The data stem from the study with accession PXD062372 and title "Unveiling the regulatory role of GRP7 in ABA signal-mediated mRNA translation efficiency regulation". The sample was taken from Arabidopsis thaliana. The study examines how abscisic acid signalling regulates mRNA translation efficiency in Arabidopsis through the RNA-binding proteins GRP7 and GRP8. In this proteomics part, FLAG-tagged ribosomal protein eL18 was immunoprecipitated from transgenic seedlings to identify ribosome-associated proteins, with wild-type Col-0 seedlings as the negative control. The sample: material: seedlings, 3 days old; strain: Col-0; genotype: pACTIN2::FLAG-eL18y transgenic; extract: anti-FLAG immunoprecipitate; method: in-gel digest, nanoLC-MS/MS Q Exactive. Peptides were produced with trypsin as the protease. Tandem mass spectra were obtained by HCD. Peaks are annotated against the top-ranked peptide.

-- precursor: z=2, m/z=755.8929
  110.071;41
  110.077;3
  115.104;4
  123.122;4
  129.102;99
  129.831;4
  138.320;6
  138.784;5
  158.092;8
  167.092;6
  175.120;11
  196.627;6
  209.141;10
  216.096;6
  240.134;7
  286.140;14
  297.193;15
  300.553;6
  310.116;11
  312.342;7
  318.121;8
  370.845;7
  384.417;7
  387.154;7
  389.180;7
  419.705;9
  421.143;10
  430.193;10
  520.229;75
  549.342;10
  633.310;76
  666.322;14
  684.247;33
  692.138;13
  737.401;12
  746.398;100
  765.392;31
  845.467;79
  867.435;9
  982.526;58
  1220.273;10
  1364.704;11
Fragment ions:
746.398 y6+
845.467 y7+
633.310 y5+
520.229 y4+
982.526 y8+
110.071 immonium H
765.392 b7+
666.322 b6+
310.116 GDH internal
175.120 y1+
430.193 KEGD internal
318.121 y2-NH3+
158.092 y1-NH3+
Hits: {"VKEGDHVIIGQC[+57.0215]R": "75%", "KVEGDHVIIGQC[+57.0215]R": "20%"}
Precursor neutral mass: 1509.771 Da